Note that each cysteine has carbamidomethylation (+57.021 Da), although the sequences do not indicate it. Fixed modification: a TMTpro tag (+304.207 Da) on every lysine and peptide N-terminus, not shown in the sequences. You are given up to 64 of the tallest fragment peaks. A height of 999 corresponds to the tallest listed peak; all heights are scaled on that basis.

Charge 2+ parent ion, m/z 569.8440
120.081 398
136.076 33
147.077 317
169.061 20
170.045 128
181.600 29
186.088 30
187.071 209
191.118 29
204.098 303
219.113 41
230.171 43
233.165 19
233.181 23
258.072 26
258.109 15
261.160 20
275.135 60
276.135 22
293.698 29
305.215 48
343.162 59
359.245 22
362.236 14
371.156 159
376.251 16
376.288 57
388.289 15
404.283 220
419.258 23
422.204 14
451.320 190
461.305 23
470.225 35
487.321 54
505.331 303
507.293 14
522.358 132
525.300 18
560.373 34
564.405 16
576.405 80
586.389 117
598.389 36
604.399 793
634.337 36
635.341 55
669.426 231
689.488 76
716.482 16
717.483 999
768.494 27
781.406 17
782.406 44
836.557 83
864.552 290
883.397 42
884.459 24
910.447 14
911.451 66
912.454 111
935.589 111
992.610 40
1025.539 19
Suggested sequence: VTVLFAGQ - 99%
Mods: only the fixed ones; Formula: C47[13C]7H88N10[15N]2O14; Precursor error: +1.4 ppm; Share of listed intensity explained: 72%; Bond coverage: 7 of 7; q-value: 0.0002; Precursor neutral mass: 1137.673 Da; Peptide ends: one end was not made by the enzyme
Assigned peaks: 120.081 = Imm-F, 147.077 = y1, 186.088 = y2-18, 187.071 = y2-17, 191.118 = FA-28 internal, 204.098 = y2, 219.113 = FA internal, 233.165 = LF-28 internal, 258.109 = y3-17, 261.160 = LF internal, 275.135 = y3, 276.135 = FAG internal, 305.215 = intact tag, 376.288 = a1, 404.283 = b1, 422.204 = y4, 487.321 = b2-18, 505.331 = b2, 576.405 = a3, 586.389 = b3-18, 604.399 = b3, 689.488 = a4, 717.483 = b4, 836.557 = a5, 864.552 = b5, 935.589 = b6, 992.610 = b7

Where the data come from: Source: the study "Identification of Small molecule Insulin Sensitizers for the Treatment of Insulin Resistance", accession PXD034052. The sample was obtained from Mus musculus. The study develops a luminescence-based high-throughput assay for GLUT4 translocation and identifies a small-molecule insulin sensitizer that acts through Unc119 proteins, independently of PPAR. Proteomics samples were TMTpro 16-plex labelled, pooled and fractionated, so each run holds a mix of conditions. Sample conditions: multiplex: pooled TMTpro-16plex channels of mixed experimental conditions. Enzyme: trypsin. Spectra were acquired by HCD fragmentation; the instrument was Orbitrap Eclipse.